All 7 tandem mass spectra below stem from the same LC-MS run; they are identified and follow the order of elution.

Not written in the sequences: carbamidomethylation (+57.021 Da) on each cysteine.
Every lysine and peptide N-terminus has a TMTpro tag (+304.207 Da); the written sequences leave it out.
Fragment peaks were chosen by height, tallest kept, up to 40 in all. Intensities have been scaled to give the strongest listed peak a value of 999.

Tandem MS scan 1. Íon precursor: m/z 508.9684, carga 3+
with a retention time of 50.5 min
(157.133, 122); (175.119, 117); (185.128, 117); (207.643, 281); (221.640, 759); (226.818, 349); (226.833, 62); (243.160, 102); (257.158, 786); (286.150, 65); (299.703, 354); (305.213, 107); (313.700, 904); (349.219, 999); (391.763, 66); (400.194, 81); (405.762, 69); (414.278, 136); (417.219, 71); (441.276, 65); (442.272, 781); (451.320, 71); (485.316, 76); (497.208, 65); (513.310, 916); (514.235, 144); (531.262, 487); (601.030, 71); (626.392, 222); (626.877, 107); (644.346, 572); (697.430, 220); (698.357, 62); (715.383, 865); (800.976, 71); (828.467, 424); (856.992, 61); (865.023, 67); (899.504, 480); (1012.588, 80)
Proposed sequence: HALALAINNQR [high, 99%]
Residues whose order the peaks leave open: N9-Q10
Fragment ions: {"157.133": "AL-CO internal", "175.119": "y1", "185.128": "AL internal", "221.640": "b1++", "257.158": "b2++", "286.150": "y2-NH3", "305.213": "whole tag", "313.700": "b3++", "349.219": "b4++", "400.194": "y3-NH3", "405.762": "b5++", "414.278": "a1", "417.219": "y3", "441.276": "b6++", "442.272": "b1", "485.316": "a2", "513.310": "b2", "514.235": "y4-NH3", "531.262": "y4", "626.392": "b3", "644.346": "y5", "697.430": "b4", "698.357": "y6-NH3", "715.383": "y6", "828.467": "y7", "899.504": "y8", "1012.588": "y9"}

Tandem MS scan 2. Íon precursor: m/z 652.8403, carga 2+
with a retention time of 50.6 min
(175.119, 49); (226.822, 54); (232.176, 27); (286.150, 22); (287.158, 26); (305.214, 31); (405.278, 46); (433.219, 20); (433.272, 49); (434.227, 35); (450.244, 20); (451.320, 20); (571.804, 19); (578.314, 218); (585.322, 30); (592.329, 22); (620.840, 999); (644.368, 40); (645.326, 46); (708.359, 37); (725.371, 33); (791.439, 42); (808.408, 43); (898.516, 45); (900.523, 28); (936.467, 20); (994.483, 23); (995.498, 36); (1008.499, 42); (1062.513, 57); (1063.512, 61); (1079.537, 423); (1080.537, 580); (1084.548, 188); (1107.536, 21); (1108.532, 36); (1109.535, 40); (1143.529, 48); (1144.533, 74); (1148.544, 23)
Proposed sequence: QM[Oxidation]QFFGAR [fairly high, 90%]
Residues whose order the peaks leave open: F5-A7
Fragment ions: {"175.119": "y1", "286.150": "y3-NH3", "305.214": "whole tag", "405.278": "a1", "433.219": "y4-NH3", "433.272": "b1", "450.244": "y4", "620.840": "precursor-CH4SO++", "644.368": "b3-CH4SO", "708.359": "b3", "725.371": "y6", "791.439": "b4-CH4SO", "808.408": "y7-CH4SO"}

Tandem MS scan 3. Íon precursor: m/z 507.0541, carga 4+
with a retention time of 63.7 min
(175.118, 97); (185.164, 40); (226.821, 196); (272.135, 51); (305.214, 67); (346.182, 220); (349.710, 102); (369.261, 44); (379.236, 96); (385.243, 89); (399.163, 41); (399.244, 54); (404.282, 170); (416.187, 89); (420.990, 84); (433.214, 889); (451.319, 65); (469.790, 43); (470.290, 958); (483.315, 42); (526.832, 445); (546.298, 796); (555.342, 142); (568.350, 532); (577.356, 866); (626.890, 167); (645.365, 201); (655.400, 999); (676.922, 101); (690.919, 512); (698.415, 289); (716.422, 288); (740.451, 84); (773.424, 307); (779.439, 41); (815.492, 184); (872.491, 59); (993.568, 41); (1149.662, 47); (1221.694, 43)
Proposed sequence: KSDLTVGAVLSGNR [high, 99%]
Residues whose order the peaks leave open: S2-D3, G12-N13
Fragment ions: {"175.118": "y1", "272.135": "y2-NH3", "305.214": "whole tag", "346.182": "y3", "369.261": "b1++", "416.187": "y4-NH3", "433.214": "y4", "470.290": "b3++", "526.832": "b4++", "546.298": "y5", "568.350": "b5-H2O++", "577.356": "b5++", "626.890": "b6++", "645.365": "y6", "655.400": "b7++", "690.919": "b8++", "740.451": "b9++", "773.424": "y8", "872.491": "y9"}

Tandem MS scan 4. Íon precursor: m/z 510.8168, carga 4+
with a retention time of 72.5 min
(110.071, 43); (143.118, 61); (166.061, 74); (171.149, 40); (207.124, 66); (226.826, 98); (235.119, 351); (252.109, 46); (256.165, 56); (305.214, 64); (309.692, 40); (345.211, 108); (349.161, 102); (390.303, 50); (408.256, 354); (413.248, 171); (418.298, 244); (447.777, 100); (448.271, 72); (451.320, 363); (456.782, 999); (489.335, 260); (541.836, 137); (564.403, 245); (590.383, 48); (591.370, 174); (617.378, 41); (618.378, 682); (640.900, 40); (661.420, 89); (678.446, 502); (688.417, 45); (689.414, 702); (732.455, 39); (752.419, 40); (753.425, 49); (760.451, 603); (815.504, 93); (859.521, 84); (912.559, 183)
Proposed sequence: IAEAAVVGIPHNIK [high, 99%]
Residues whose order the peaks leave open: G8-I9
Fragment ions: {"110.071": "imm H", "207.124": "PH-CO internal", "235.119": "PH internal", "252.109": "HN internal", "256.165": "VVG internal", "305.214": "whole tag", "349.161": "PHN internal", "390.303": "a1", "408.256": "y4++", "418.298": "b1", "448.271": "y5-NH3++", "451.320": "y1", "456.782": "y5++", "489.335": "b2", "541.836": "y7++", "564.403": "y2", "590.383": "a3", "591.370": "y8++", "618.378": "b3", "640.900": "y9++", "661.420": "y3-NH3", "678.446": "y3", "689.414": "b4", "732.455": "a5", "760.451": "b5", "815.504": "y4", "859.521": "b6", "912.559": "y5"}

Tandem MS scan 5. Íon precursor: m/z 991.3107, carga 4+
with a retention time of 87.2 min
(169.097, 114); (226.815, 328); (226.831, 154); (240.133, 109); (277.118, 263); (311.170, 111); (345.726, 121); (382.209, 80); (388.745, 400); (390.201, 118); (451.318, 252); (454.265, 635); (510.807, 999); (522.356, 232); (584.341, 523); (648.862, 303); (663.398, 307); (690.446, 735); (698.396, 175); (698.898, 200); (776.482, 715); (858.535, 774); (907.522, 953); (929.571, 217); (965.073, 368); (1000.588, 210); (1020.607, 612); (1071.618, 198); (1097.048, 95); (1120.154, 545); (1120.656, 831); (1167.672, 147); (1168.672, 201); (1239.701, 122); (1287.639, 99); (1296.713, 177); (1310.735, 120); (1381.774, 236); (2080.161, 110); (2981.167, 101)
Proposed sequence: TGSLIMIFEVEGAAPAAAPAKQEAAAPAPAAK [high, 99%]
Residues whose order the peaks leave open: T1-L4, V10-A14, P19-Q22, E23-A25, P27-A28, P29-A30
Fragment ions: {"169.097": "AP internal", "240.133": "AAP internal", "277.118": "FE internal", "311.170": "AAPA internal", "345.726": "y4++", "390.201": "IFE internal", "451.318": "y1", "522.356": "y2", "663.398": "b4", "690.446": "y4", "776.482": "b5", "858.535": "y6", "907.522": "b6", "929.571": "y7", "965.073": "y14++", "1000.588": "y15++", "1020.607": "b7", "1071.618": "y17++", "1120.154": "y18++", "1120.656": "y18++ iso1", "1167.672": "b8", "1168.672": "b8 iso1", "1296.713": "b9", "1310.735": "y11-H2O", "1381.774": "b22++"}

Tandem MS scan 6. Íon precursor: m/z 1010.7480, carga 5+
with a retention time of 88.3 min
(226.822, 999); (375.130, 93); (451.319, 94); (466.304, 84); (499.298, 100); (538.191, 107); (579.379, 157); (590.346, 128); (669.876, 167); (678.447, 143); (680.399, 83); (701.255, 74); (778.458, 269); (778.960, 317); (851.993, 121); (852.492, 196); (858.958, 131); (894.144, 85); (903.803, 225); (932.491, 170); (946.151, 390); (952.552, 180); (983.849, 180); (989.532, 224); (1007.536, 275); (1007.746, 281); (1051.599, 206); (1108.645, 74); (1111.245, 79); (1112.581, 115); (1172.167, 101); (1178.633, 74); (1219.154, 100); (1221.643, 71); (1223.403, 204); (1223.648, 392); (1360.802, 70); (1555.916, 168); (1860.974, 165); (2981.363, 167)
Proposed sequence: GLDSNKDQSYFLYTLSHEQIAQSLFPVGELEKPQVR [fairly high, 90%]
Residues whose order the peaks leave open: G1-D3, S4-D7, Q8-Y10, L12-E18, Q19-I20, A21-L24, P26-V27, G28-E31, P33-R36
Fragment ions: {"466.304": "y5++", "499.298": "y4", "590.346": "b3", "669.876": "b7++", "680.399": "y9++", "778.458": "y11++", "778.960": "y11++ iso1", "851.993": "y12++", "852.492": "y12++ iso1", "858.958": "b10++", "932.491": "b11++", "1051.599": "y16++", "1112.581": "b14-NH3++", "1172.167": "y18++", "1555.916": "y11"}

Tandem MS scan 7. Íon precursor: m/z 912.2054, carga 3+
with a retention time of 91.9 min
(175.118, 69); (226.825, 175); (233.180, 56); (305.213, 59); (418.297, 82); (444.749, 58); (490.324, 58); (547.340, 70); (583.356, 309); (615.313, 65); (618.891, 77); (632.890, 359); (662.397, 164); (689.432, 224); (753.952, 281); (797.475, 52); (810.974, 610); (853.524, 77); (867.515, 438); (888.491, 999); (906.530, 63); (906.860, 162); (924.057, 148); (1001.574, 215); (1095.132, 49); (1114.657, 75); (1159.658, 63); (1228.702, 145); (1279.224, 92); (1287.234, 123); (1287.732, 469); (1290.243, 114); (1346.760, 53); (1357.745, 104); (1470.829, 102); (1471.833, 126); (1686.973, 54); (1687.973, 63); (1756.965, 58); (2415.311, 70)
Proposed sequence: LEKGEVLENLIPEAFAVVR [high, 99%]
Residues whose order the peaks leave open: G4-E5, P12-E13, A14-V18
Fragment ions: {"175.118": "y1", "305.213": "whole tag", "418.297": "b1", "444.749": "y8++", "490.324": "b3++", "547.340": "b2", "583.356": "b5++", "615.313": "PEAFAV internal", "632.890": "b6++", "662.397": "y6", "689.432": "b7++", "753.952": "b8++", "810.974": "b9++", "867.515": "b10++", "888.491": "y8", "906.530": "precursor-NH3+++", "906.860": "precursor-NH3+++ iso1", "924.057": "b11++", "1001.574": "y9", "1114.657": "y10", "1228.702": "y11", "1357.745": "y12", "1470.829": "y13", "1471.833": "y13 iso1"}

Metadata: Digest: trypsin. For these measurements the instrument was Orbitrap Fusion Lumos.